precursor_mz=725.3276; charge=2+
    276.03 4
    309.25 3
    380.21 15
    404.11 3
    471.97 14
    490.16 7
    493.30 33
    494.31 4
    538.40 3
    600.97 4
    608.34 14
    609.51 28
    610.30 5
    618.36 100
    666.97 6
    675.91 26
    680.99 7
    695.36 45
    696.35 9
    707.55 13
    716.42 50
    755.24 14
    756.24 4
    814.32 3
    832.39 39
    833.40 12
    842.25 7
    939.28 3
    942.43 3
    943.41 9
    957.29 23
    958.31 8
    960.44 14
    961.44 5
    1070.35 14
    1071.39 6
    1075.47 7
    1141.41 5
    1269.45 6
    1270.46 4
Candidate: VDC(+57.02)DQHSDIAQR(+6.02)
Confidence: 0.99
Mods: carbamidomethylation on C3 and a heavy SILAC label on R12
Precursor mass error: -0.2 ppm
Share of listed intensity explained: 92%
Backbone bonds with an ion: 11 of 11
Source protein: Endoplasmic reticulum resident protein 44 (ERP44, Q9BS26)
Location: 90-101
Organism: Homo sapiens
Assigned peaks:
309.25: y2
380.21: y3
471.97: b4-H2O or y8-H2O^2
490.16: b4
493.30: y4
494.31: y4+i
538.40: y9^2
608.34: y5
609.51: y10-H2O^2
618.36: y10^2
675.91: y11^2
695.36: y6
696.35: y6+i
716.42: precursor-H2O^2
755.24: b6
756.24: b6+i
832.39: y7
833.40: y7+i
842.25: b7
939.28: b8-H2O
942.43: y8-H2O
943.41: y8-NH3
957.29: b8
958.31: b8+i
960.44: y8
961.44: y8+i
1070.35: b9
1071.39: b9+i
1075.47: y9
1141.41: b10
1269.45: b11
1270.46: b11+i

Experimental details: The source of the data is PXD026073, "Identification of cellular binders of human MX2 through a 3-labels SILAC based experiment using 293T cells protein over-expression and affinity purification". The sample material stems from Homo sapiens. Peptides were produced with trypsin as the protease. These spectra were measured on LTQ Orbitrap Velos. Expect fragment mass errors of up to 0.5 m/z.